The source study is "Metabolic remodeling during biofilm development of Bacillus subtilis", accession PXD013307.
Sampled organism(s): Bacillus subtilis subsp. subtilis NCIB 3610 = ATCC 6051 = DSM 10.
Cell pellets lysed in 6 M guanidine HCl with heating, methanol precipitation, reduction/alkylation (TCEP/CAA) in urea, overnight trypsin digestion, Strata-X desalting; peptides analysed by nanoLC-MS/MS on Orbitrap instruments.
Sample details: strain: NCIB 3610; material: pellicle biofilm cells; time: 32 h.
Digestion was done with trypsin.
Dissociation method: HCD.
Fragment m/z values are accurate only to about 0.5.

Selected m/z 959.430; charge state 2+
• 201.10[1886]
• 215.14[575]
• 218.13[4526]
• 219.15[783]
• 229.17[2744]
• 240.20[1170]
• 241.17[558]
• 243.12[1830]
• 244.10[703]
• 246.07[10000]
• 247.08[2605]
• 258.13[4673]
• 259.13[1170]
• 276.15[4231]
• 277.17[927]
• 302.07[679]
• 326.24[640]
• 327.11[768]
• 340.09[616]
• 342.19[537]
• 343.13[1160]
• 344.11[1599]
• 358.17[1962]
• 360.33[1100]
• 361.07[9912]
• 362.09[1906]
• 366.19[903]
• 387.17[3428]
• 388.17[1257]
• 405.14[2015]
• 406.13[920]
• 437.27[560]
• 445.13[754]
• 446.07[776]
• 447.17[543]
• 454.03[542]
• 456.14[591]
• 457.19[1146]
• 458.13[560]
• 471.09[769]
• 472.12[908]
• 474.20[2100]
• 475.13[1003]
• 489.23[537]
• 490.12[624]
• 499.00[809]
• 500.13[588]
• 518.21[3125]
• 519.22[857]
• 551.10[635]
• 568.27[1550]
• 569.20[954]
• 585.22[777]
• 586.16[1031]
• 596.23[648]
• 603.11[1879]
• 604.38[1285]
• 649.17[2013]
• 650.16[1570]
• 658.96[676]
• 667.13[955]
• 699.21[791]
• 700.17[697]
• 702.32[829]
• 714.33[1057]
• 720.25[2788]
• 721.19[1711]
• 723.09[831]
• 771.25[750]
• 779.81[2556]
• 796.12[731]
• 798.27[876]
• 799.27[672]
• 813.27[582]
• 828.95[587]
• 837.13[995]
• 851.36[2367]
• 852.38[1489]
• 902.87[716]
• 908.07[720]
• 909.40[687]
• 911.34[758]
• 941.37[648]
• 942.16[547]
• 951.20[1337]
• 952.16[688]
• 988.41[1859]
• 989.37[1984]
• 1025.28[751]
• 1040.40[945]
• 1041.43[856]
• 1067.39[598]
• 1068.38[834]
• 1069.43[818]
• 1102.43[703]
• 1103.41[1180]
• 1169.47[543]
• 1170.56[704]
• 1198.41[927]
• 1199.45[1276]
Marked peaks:
276.15 y2 +EK
405.14 y3 +E
518.21 y4 +L
720.25 y6 +AM
851.36 y7 +M
988.41 y8 +H
1102.43 y9 +N
837.13 y14++
246.07 b2 +NM
361.07 b3 +D
474.20 b4 +L
603.11 b5 +E
1067.39 b9
1198.41 b10 +M
258.13 y2-H2O
387.17 y3-H2O
1199.45 y10-NH3
343.13 b3-H2O
344.11 b3-NH3
456.14 b4-H2O
457.19 b4-NH3
585.22 b5-H2O
586.16 b5-NH3
798.27 b7-H2O
218.13 a2
446.07 a4
702.32 b6 or y6-H2O
362.09 b3 M+1
519.22 y4 M+1
721.19 y6 M+1
852.38 y7 M+1
First choice: NMDLEVNNHMAMLEEK (0.99)
Molecular formula: C78H128N22O28S3 | Calculated mass: 1916.8431 Da | Matched intensity: 52% | Backbone bonds with an ion: 11 of 15 | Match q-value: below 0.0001 | Protein match: Translation initiation factor IF-2 (infB, P17889) | Observed mass: 1916.845 Da | Order not shown by the fragments: N1-M2, V6-N7, A11-M12, E15-K16